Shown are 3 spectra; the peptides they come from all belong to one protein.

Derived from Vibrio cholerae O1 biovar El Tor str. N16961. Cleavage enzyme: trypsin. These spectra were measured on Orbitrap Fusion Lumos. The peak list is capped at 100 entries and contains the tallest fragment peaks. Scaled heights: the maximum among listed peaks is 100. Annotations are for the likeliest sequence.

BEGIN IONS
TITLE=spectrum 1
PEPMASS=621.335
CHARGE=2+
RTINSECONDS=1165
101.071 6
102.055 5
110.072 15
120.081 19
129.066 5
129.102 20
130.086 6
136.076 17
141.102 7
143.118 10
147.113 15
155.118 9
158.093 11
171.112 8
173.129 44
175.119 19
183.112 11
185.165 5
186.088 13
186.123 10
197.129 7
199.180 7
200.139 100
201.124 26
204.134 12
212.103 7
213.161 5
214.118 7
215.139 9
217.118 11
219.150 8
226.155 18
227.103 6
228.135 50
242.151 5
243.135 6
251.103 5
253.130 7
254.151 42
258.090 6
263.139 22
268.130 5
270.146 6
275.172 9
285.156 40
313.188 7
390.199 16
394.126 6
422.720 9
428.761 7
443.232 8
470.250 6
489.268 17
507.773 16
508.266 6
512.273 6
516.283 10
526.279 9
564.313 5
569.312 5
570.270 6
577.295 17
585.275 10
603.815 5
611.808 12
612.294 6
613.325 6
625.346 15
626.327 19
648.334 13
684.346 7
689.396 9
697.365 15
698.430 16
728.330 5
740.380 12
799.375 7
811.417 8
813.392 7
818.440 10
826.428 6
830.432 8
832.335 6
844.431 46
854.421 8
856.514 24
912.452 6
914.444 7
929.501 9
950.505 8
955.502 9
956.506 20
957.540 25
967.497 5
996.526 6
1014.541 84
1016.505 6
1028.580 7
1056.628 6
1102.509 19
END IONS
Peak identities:
y1 +K	147.113
y2 +G	204.134
y3 +A	275.172
y4 +D	390.199
y5 +V	489.268
y6 +H	626.327
y7 +A	697.365
y8 +F	844.431
y8++	422.720
y10 +GI	1014.541
y10++	507.773
y11++ +I	564.313
b2 +NI	228.135
b3 +G	285.156
b9	967.497
y1-H2O	129.102
y1-NH3	130.086
y2-H2O	186.123
y8-H2O	826.428
y10-H2O	996.526
b3-NH3	268.130
a2	200.139
imm H	110.072
imm F	120.081
Best hit: NIGIFAHVDAGK
How sure: 0.99
Further peaks fit a co-eluting peptide: SLSIEDISTTEVDGHTR (3+), giving y1 175.119, b2 201.124, y4 470.250, y5 585.275, y6 684.346, y7 813.392, y10 1102.509

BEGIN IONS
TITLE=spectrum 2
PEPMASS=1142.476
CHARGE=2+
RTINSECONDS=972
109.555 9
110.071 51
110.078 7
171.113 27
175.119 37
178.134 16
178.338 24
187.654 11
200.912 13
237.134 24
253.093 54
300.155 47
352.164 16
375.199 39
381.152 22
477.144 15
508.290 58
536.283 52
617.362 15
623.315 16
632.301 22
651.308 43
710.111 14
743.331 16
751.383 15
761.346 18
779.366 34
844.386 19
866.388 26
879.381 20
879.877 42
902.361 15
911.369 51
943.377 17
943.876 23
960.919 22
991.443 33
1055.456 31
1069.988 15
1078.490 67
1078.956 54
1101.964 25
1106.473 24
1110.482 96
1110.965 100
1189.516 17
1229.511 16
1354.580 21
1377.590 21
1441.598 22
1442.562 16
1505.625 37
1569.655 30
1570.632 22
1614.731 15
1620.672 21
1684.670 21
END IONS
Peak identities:
y1 +R	175.119
y3 +AE	375.199
y5 +QE	632.301
y6 +E	761.346
y8 +FM(ox)	1055.456
y16++	943.377
b2 +LG	171.113
b3 +E	300.155
b5 +VH	536.283
b6 +D	651.308
b8 +GA	779.366
b9 +S	866.388
b12 +TM(ox)D	1229.511
y6-H2O	743.331
y8-CH4SO	991.443
y9-CH4SO	1106.473
y12-CH4SO	1441.598
y14-CH4SO	1569.655
y15-CH4SO	1684.670
y16-CH4SO++	911.369
b14-H2O	1505.625
a5	508.290
a6	623.315
p-CH4SO++	1110.482
int VHD	352.164
int HDGA	381.152
imm H	110.071
y16++ isotope	943.876
Best hit: LGEVHDGASTM(ox)DFM(ox)EQEAER
How sure: 0.99

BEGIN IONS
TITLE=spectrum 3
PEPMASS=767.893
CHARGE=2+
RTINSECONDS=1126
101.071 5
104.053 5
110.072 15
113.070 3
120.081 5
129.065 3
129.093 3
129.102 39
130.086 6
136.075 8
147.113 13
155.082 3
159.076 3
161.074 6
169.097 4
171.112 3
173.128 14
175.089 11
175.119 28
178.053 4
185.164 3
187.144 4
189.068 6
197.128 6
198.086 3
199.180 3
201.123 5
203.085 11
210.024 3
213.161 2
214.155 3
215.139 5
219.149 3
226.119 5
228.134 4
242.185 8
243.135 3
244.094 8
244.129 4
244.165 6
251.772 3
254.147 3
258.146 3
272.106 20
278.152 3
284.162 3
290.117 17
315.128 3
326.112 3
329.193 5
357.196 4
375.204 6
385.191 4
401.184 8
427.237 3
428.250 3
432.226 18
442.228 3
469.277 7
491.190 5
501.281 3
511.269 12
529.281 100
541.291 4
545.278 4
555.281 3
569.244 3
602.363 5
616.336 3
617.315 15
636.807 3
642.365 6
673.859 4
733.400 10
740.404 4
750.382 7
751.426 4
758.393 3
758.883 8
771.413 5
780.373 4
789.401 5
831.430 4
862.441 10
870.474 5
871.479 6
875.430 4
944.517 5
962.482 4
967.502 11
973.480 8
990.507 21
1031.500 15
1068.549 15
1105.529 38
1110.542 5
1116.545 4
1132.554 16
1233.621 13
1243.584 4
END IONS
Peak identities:
y1 +R	175.119
y6	602.363
y7 +M	733.400
y8 +E	862.441
y9 +Q	990.507
y10 +D	1105.529
y11 +K	1233.621
y11++	617.315
y12++ +I	673.859
b2 +GM	189.068
b5 +IKD	545.278
y9-NH3	973.480
b12-H2O	1243.584
a2	161.074
p-H2O++	758.883
int TGV	258.146
imm Q	101.071
imm M	104.053
Best hit: GMIKDQEMGLTGVR
How sure: 0.99
Further peaks fit a co-eluting peptide: MASITGGM(ox)QLPPGMK (2+), giving y1 147.113, b2 203.085, y2 278.152, b3 290.117, y4 432.226, y5 529.281, y6 642.365, y10 1031.500, y11 1132.554

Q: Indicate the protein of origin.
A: Elongation factor G 2 (fusA2, Q9KPM5).

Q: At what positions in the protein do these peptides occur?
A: NIGIFAHVDAGK (9-20), LGEVHDGASTMDFMEQEAER (37-56), GMIKDQEMGLTGVR (626-639).

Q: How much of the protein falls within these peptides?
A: Sequence coverage is 7% (46 of 695 residues).